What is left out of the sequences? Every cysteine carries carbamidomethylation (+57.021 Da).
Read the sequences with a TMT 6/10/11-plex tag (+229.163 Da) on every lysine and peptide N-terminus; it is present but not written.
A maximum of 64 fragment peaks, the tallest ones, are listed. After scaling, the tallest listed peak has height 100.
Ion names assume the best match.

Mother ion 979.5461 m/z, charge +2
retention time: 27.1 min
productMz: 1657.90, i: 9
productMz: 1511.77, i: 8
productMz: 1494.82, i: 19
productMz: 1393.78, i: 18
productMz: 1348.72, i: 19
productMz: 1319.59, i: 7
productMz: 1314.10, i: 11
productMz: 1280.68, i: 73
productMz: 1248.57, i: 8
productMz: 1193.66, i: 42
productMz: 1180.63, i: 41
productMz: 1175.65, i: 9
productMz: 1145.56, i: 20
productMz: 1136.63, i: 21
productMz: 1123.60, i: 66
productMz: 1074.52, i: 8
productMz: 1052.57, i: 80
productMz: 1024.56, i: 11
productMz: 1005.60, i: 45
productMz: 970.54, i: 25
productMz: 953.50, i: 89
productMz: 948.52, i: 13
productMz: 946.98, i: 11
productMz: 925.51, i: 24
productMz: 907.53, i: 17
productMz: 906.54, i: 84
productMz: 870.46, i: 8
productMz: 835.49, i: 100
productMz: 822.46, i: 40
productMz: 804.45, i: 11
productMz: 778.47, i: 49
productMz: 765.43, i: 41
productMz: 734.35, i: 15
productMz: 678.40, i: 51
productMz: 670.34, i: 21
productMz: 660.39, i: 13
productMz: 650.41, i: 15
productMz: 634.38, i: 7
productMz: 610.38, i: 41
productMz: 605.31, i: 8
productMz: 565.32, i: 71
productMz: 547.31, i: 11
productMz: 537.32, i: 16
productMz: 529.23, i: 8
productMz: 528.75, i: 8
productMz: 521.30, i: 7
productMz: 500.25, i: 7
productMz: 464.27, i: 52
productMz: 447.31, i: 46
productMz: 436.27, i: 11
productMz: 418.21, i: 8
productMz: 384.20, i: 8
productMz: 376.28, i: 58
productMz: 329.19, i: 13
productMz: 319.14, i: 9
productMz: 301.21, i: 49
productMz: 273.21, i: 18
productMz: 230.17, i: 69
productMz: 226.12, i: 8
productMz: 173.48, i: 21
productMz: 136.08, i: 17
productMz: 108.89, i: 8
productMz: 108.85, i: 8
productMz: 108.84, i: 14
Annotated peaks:
y_1 376.28
y_2 447.31
y_3 610.38
y_5 778.47
y_6 835.49
y_8 1005.60
y_9 1136.63
y_10 1193.66
y_11 1280.68
y_12 1393.78
y_13 1494.82
y_14 1657.90
b_1 301.21
b_2 464.27
b_3 565.32
b_4 678.40
b_5 765.43
b_6 822.46
b_7 953.50
b_8 1052.57
b_9 1123.60
b_10 1180.63
b_12 1348.72
b_13 1511.77
b_3-H2O 547.31
b_4-H2O 660.39
b_6-H2O 804.45
a_1 273.21
a_2 436.27
a_3 537.32
a_4 650.41
a_7 925.51
p-H2O++ 970.54
int AGP 226.12
imm Y 136.08
whole tag 230.17
Proposed peptides:
* AYTISGMVAGPAYAK (0.99)
Modified residues: only the fixed ones
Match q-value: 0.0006

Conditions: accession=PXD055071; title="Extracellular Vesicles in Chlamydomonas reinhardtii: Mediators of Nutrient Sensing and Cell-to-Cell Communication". Organism(s): Chlamydomonas reinhardtii. Recorded for this sample: material: extracellular vesicles from culture medium. Protease: trypsin. Tandem mass spectra were obtained on Orbitrap Fusion by means of HCD fragmentation.